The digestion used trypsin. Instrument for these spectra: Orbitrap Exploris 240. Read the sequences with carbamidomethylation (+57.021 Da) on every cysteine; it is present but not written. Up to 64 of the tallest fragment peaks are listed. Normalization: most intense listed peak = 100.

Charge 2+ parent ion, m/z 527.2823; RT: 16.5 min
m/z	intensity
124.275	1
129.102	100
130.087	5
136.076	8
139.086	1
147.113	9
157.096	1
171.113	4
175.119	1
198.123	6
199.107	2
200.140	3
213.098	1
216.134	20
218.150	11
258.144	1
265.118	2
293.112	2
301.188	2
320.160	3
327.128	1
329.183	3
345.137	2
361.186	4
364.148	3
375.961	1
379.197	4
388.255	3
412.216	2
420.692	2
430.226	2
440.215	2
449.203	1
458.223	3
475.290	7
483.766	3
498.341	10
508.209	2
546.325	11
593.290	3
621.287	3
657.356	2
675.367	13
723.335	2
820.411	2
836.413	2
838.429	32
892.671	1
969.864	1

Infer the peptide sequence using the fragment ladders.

The precursor has m/z 527.2823 and charge 2+, which gives a neutral mass of 1052.550 Da.

Here is the y series, read from the C-terminus and starting from water plus a proton (19.018):
y1 147.113: +128.095 = K
y2 218.150: +71.037 = A
y4 388.255: +170.105 = tentatively A + V, or G + L/I, order unknown
y5 475.290: +87.035 = S
y6 546.325: +71.035 = A
y7 675.367: +129.042 = E
y8 838.429: +163.062 = Y
Beyond the last y ion, up to the whole peptide (MH+): 215.13 = tentatively K + S, order unknown

For the b series, read from the N-terminus and start from a proton (1.007):
b2 216.134: +215.127 = tentatively K + S, order unknown
b3 379.197: +163.063 = Y
b(n) 723.335: +344.138 = unidentified residues
b(n) 836.413: +113.078 = L/I
Subtract the last b ion from the whole peptide (MH+, less water): 199.13 = tentatively A + K, order unknown

From b 723.335, y 388.255 and the neutral mass: 57.03 = G

Putting the steps together: (215.127 Da)YEASGLAK. This is not a full sequence. Leu and Ile weigh the same, so both are written L.

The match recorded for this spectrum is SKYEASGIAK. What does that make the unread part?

The gap of 215.127 is SK, calculated 215.127.
The whole peptide comes to 1052.550 Da, against 1052.550 measured.

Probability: 99%
Fragment matches: y1-H2O+ at 129.10, y1-NH3+ at 130.09, Imm-Y at 136.08, y1+ at 147.11, GI internal at 171.11, b2-H2O+ at 198.12, b2-NH3+ at 199.11, y2-H2O+ at 200.14, b2+ at 216.13, y2+ at 218.15, SGI internal at 258.14, YE-CO internal at 265.12, YE internal at 293.11, y7-H2O++ at 329.18, EASG internal at 345.14, b3-H2O+ at 361.19, YEA internal at 364.15, b3+ at 379.20, y4+ at 388.26, y5+ at 475.29, y9++ at 483.77, y6+ at 546.33, y7-H2O+ at 657.36, y7+ at 675.37, b7+ at 723.34, b8+ at 836.41, y8+ at 838.43